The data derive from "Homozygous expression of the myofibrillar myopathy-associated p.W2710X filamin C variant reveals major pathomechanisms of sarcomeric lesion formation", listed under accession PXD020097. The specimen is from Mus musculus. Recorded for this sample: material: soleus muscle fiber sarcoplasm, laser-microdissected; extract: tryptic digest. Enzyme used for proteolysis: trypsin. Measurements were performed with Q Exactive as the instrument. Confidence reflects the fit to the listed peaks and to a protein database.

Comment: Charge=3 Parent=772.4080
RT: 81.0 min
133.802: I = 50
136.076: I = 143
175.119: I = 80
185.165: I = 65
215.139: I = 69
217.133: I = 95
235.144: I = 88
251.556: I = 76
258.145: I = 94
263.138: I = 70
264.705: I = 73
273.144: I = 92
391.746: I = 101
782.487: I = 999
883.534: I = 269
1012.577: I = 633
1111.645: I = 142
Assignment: IAAENSIGM(ox)GPFVETPNALVIR (prob. 60%); or something else (prob. 40%)
Observed mass: 2314.202 Da
Peak identities: 175.119: y1+; 258.145: int. SIG; 391.746: y7++; 782.487: y7+; 883.534: y8+; 1012.577: y9+; 1111.645: y10+